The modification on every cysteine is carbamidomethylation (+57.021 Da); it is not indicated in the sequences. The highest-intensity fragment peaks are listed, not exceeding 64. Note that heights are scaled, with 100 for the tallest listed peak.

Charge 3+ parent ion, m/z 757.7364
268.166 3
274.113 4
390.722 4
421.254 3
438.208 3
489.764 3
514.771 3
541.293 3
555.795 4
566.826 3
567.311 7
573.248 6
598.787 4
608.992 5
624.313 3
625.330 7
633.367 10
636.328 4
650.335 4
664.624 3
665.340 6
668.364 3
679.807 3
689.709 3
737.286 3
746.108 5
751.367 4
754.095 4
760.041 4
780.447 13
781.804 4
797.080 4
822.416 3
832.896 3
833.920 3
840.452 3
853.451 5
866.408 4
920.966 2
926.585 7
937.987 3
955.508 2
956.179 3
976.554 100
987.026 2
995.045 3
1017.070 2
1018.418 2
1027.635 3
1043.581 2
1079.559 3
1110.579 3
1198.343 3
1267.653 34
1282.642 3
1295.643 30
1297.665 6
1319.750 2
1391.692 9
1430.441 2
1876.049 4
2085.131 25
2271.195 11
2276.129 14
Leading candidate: ADPLGLEAEKDGVPVFK[hydroxyisobutyryl]FPR
Confidence: 40%
Neutral mass: 2270.187 Da
Labelled peaks: 268.166 is internal PLG, 390.722 is y5(2+), 566.826 is y9(2+), 567.311 is b6, 598.787 is b12(2+), 633.367 is y4, 976.554 is y7, 1267.653 is a13, 1295.643 is b13, 2085.131 is y18, 2271.195 is prec

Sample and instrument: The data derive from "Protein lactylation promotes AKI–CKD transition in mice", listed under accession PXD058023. The sample comes from Mus musculus. Sample details: material: kidney. Protease used: trypsin. Instrument: timsTOF Pro. These are deconvoluted peaks, so an ion of higher charge, the precursor included, can appear at its 1+ m/z.